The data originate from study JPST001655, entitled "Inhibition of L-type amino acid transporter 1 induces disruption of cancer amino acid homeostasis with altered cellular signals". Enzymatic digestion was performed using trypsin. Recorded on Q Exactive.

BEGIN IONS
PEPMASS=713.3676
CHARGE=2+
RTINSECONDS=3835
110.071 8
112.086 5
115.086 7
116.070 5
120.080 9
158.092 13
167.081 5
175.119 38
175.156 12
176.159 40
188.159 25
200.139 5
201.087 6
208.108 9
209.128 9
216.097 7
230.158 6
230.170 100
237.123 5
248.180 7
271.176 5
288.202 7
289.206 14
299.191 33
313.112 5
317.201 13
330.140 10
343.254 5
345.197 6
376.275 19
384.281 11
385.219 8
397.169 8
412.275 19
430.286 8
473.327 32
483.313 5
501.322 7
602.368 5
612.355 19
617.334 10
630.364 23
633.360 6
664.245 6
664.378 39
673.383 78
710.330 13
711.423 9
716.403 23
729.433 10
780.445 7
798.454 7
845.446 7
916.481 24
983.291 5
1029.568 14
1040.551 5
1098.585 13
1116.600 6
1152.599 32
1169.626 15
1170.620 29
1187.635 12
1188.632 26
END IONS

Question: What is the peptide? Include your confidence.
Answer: [+229.1629]-S[+79.9663]IAEVSQNLR
Certainty: near certain
Other contenders: none close

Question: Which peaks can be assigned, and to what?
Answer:
- immonium R-NH3, 112.09
- y1-NH3, 158.09
- y1, 175.12
- intact tag, 230.17
- y2-NH3, 271.18
- y2, 288.20
- int(SQN), 330.14
- y3-NH3, 385.22
- b1, 397.17
- b2-H3PO4, 412.28
- b3-H3PO4, 483.31
- b4-H3PO4, 612.36
- y5, 617.33
- precursor-H3PO4 2+, 664.38
- b4, 710.33
- b5-H3PO4, 711.42
- y6, 716.40
- b6-H3PO4, 798.45
- y7, 845.45
- y8, 916.48
- y9, 1029.57
- b8-H3PO4, 1040.55

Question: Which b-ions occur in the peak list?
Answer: b1 and b4.